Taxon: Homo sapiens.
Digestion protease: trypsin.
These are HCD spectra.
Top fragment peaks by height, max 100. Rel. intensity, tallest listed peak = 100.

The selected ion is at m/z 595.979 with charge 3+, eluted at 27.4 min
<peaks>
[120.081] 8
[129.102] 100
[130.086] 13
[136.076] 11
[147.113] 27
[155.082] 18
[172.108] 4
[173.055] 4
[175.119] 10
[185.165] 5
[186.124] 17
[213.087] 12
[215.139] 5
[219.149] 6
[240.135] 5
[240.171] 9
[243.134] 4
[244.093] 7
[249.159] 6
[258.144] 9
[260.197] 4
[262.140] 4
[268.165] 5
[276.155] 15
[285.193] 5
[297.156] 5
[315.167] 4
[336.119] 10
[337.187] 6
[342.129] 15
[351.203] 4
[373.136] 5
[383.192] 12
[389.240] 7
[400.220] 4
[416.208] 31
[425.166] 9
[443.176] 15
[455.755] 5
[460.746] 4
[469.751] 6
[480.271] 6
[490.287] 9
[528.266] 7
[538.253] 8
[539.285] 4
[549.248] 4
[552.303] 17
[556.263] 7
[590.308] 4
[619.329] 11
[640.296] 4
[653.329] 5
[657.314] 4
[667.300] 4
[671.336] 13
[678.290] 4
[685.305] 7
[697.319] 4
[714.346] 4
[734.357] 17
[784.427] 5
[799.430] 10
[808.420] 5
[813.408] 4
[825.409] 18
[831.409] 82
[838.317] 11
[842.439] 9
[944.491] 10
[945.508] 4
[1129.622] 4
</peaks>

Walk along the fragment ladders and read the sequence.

The precursor at m/z 595.979, charge 3+, has a neutral mass of 1784.915 Da.

The y ladder begins at 19.018 (water plus a proton) and is read from the C-terminus:
y1 147.113: +128.095 = K
y2 276.155: +129.042 = E
y3 389.240: +113.085 = L/I
y4 490.287: +101.047 = T
y5 619.329: +129.042 = E
y6 734.357: +115.028 = D
y7 831.409: +97.052 = P
y8 944.491: +113.082 = L/I
y10 1129.622: +185.131 = a mass that would fit G + K
Difference between MH+ and the last y ion: 656.30 = a gap (residues unknown)

b ions, from the N-terminus, starting at a proton (1.007):
b1 172.108: +171.101 = K with the terminal +43.01
b2 285.193: +113.085 = L/I
b3 400.220: +115.027 = D
b5 657.314: +257.094 = a mass that would fit C(+57.02) + P, or E + Q
b6 714.346: +57.032 = G
b7 842.439: +128.093 = K

Result: (carb)-KLD[257.094]GKLPDETLEK, incomplete where a mass is shown. L is written for L/I.

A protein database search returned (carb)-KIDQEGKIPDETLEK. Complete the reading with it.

257.094 = QE (calculated 257.101)
Calculated mass 1784.916 Da; observed 1784.915 Da.

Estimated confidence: 99%
Annotation: 129.102 -> y1-H2O, 130.086 -> y1-NH3, 147.113 -> y1, 172.108 -> b1, 186.124 -> GK internal, 213.087 -> PD internal, 215.139 -> TL internal, 243.134 -> LE internal, 244.093 -> DQ internal, 258.144 -> y2-H2O, 268.165 -> b2-NH3, 276.155 -> y2, 285.193 -> b2, 297.156 -> EGK-H2O internal, 315.167 -> EGK internal, 342.129 -> PDE internal, 373.136 -> DQE internal, 383.192 -> b3-NH3, 389.240 -> y3, 400.220 -> b3, 416.208 -> y7^2, 443.176 -> PDET internal, 469.751 -> b8-NH3^2, 490.287 -> y4, 556.263 -> PDETL internal, 590.308 -> precursor-NH3^3, 619.329 -> y5, 640.296 -> b5-NH3, 657.314 -> b5, 685.305 -> PDETLE internal, 697.319 -> b6-NH3, 714.346 -> b6, 734.357 -> y6, 813.408 -> y7-H2O, 825.409 -> b7-NH3, 831.409 -> y7, 842.439 -> b7, 944.491 -> y8, 1129.622 -> y10